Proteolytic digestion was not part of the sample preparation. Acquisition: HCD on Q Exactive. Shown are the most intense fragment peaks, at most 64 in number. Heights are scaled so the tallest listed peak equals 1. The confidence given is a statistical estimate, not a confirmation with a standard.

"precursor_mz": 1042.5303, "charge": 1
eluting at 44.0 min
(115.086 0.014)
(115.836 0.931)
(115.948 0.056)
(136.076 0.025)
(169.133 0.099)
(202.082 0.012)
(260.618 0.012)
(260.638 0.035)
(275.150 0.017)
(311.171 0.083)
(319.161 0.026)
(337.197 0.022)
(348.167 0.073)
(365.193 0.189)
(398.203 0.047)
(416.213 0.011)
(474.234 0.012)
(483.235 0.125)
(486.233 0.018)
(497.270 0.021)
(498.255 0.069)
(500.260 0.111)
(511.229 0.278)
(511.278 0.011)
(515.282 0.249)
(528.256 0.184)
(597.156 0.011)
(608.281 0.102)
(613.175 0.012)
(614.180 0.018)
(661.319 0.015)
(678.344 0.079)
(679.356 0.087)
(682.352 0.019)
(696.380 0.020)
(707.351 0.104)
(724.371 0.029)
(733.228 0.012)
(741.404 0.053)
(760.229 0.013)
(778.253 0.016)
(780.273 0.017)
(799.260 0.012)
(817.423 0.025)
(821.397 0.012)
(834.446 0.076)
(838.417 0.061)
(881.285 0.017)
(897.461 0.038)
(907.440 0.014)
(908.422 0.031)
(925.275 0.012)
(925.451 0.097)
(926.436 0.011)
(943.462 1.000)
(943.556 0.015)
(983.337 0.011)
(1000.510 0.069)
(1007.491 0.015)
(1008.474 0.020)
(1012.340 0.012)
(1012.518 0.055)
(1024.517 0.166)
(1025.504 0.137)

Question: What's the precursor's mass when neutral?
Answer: Multiplying (m/z − 1.00728) by 1 gives a neutral mass of 1041.523 Da.

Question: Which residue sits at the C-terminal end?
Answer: Valine (V)

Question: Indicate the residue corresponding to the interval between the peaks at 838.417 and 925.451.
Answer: The observed gap, 87.034, agrees with the residue mass of serine (S), 87.032.

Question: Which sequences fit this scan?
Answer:
1) [Gln->pyro-Glu]-QPRYPVNSV: 0.99

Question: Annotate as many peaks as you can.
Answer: 319.161 is y3, 515.282 is y5, 678.344 is y6, 834.446 is y7, 365.193 is b3, 528.256 is b4, 724.371 is b6, 838.417 is b7, 925.451 is b8, 497.270 is y5-H2O, 498.255 is y5-NH3, 661.319 is y6-NH3, 817.423 is y7-NH3, 511.229 is b4-NH3, 608.281 is b5-NH3, 707.351 is b6-NH3, 821.397 is b7-NH3, 907.440 is b8-H2O, 908.422 is b8-NH3, 337.197 is a3, 500.260 is a4, 696.380 is a6, 897.461 is a8, 1024.517 is prec-H2O, 1025.504 is prec-NH3, 311.171 is int(PVN), 398.203 is int(PVNS), 474.234 is int(YPVN), 136.076 is imm Y

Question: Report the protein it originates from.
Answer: T-complex protein 1 subunit alpha (TCP1, P17987), residues 187 to 195.

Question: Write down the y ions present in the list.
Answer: y3, y5, y6 and y7.